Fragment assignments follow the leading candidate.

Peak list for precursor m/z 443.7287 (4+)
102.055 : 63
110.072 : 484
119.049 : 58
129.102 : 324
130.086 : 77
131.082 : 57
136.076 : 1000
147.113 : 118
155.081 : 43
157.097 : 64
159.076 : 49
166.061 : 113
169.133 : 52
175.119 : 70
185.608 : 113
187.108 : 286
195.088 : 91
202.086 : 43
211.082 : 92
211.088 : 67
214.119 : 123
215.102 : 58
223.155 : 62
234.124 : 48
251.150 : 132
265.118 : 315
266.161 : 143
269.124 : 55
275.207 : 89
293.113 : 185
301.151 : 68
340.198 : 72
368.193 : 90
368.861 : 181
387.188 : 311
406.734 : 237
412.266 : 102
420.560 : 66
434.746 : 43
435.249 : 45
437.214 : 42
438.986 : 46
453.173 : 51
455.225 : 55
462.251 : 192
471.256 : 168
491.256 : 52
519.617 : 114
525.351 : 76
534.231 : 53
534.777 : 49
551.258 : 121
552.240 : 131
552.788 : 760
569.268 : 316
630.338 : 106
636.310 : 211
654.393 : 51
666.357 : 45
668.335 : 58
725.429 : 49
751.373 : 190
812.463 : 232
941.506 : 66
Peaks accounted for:
- 147.11: y1 +K
- 275.21: y2 +K
- 412.27: y3 +H
- 525.35: y4 +I
- 654.39: y5 +E
- 725.43: y6 +A
- 812.46: y7 +S
- 406.73: y7++
- 941.51: y8 +E
- 471.26: y8++
- 552.79: y9++ +Y
- 368.86: y9+++
- 491.26: y14+++
- 214.12: b2 +VN
- 301.15: b3 +S
- 455.23: b5 +PG
- 569.27: b7 +GG
- 668.34: b8 +V
- 129.10: y1-H2O
- 130.09: y1-NH3
- 462.25: y8-H2O++
- 437.21: b5-H2O
- 551.26: b7-H2O
- 552.24: b7-NH3
- 131.08: internal-SA-CO
- 155.08: internal-PG
- 157.10: internal-GV
- 159.08: internal-SA
- 223.16: internal-IH-CO
- 251.15: internal-IH
- 265.12: internal-YE-CO
- 266.16: internal-HK
- 269.12: internal-PGGG
- 293.11: internal-YE
- 368.19: internal-PGGGV
- 102.06: immonium E
- 110.07: immonium H
- 136.08: immonium Y
First choice: VNSPGGGVYESAEIHKK (confident, 99%)
Elemental formula: C77H122N22O26; Error: -2.5 ppm; Explained intensity: 72%; Backbone bonds with an ion: 13 of 16; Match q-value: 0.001; Protein match: Putative signal peptide peptidase SppA (sppA, O34525); Residues whose order the peaks leave open: V1-N2, P4-G5

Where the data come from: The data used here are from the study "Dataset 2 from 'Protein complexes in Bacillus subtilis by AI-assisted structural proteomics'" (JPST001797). Source species: Bacillus subtilis subsp. subtilis str. 168. Experimental condition: strain: 168; material: cell debris (insoluble fraction); treatment: in-cell crosslinking with DSSO; fraction: SCX 13. The peptides result from digestion with trypsin. Instrument: Q Exactive HF.